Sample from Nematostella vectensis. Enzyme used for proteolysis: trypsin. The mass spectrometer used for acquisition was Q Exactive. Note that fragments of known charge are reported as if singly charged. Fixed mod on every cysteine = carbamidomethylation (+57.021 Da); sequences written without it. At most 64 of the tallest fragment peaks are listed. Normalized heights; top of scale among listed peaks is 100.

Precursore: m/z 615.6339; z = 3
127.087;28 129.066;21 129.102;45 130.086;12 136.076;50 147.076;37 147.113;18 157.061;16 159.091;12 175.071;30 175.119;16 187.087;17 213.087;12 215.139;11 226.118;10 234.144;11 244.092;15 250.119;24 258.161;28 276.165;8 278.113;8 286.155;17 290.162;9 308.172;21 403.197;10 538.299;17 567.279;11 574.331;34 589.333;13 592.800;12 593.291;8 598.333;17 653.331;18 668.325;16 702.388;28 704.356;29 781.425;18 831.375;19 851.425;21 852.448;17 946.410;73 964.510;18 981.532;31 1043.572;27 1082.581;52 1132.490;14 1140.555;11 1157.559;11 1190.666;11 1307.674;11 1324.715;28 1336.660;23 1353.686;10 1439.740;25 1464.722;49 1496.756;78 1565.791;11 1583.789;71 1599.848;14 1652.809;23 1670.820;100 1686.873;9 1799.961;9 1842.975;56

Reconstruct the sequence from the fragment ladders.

The neutral mass is 1843.880 Da for the 3+ precursor at m/z 615.6339.

y ladder, starting at 19.018 for water plus a proton, read from the C-terminus:
y1 175.119: +156.101 = R
y2 276.165: +101.046 = T
y4 538.299: +262.134 = a gap consistent with V + Y
y5 653.331: +115.032 = D
y6 781.425: +128.094 = K
y8 981.532: +200.107 = a gap consistent with L/I + S, or T + V
y9 1082.581: +101.049 = T
y11 1324.715: +242.134 = a gap consistent with E + L/I, or K + N
y12 1439.740: +115.025 = D
y13 1496.756: +57.016 = G
y14 1583.789: +87.033 = S
y15 1670.820: +87.031 = S
From the last y ion up to MH+: 174.07 = a mass that would fit S + S

Putting the steps together: <174.07>SSGD<242.134>T<200.107>KD<262.134>TR. This is not a full sequence.

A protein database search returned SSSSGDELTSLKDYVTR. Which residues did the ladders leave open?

174.07 = SS (calculated 174.064)
242.134 = EL (calculated 242.127)
200.107 = SL (calculated 200.116)
262.134 = YV (calculated 262.132)
The peptide's calculated mass is 1843.880 Da.

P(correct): 99%
Matched peaks:
- 175.119: y_1 +R
- 276.165: y_2 +T
- 538.299: y_4 +YV
- 653.331: y_5 +D
- 781.425: y_6 +K
- 981.532: y_8 +SL
- 1082.581: y_9 +T
- 598.333: y_10++ +L
- 1324.715: y_11 +E
- 1439.740: y_12 +D
- 1496.756: y_13 +G
- 1583.789: y_14 +S
- 1670.820: y_15 +S
- 175.071: b_2 +SS
- 258.161: y_2-H2O
- 964.510: y_8-NH3
- 589.333: y_10-H2O++
- 1307.674: y_11-NH3
- 1565.791: y_14-H2O
- 1652.809: y_15-H2O
- 157.061: b_2-H2O
- 244.092: b_3-H2O
- 147.076: a_2
- 215.139: internal LT
- 136.076: imm(Y)